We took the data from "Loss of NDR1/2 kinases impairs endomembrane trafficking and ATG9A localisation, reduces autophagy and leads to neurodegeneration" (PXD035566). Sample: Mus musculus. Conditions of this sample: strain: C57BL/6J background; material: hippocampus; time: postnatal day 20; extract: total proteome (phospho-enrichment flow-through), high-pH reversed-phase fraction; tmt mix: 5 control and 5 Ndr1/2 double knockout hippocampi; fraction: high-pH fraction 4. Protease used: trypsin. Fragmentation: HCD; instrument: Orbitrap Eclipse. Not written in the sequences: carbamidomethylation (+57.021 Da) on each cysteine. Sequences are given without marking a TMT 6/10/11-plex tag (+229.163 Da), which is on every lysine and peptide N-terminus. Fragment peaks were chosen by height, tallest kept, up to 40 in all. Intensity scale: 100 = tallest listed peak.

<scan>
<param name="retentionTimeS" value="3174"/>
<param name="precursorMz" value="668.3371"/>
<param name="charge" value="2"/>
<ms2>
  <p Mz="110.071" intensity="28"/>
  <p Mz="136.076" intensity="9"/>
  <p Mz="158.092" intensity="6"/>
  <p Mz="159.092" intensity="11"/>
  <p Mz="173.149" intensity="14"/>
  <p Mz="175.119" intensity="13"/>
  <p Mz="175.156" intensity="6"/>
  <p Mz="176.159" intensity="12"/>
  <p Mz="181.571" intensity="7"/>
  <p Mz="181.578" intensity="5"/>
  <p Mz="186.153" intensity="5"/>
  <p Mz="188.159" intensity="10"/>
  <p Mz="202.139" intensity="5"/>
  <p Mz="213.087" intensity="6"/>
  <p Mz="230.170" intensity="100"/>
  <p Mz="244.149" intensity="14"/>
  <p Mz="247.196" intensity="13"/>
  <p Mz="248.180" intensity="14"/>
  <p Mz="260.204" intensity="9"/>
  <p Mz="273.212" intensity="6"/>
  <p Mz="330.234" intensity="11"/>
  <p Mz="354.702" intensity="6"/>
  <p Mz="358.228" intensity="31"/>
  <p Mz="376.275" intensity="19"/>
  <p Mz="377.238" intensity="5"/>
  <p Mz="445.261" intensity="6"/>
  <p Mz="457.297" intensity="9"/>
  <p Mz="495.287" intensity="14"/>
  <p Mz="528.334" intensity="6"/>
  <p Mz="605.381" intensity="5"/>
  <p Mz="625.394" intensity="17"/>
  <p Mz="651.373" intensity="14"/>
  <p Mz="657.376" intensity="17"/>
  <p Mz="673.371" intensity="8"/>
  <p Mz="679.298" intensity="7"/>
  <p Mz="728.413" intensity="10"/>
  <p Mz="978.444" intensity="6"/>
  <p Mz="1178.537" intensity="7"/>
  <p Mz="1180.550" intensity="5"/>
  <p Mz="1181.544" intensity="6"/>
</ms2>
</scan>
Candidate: QVAEAWSCR
Confidence in the match: 99%
Not ruled out: none
Mods: only the fixed ones; Chemical formula: C54[13C]4H91N16[15N]O17S; Calculated monoisotopic mass: 1334.6604 Da; Intensity explained: 45%; Bond coverage: 6 of 8; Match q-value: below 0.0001; Protein match: Prolyl 3-hydroxylase OGFOD1 (Ogfod1, Q3U0K8); Residues: 38-46; Species: Mus musculus; Stretches of unproven order: W6-C8
Peak labels:
- 158.092: y1-NH3
- 159.092: imm. W
- 175.119: y1
- 230.170: cleaved tag
- 330.234: a1
- 358.228: b1
- 457.297: b2
- 528.334: b3
- 657.376: b4
- 679.298: y5
- 728.413: b5
- 978.444: y8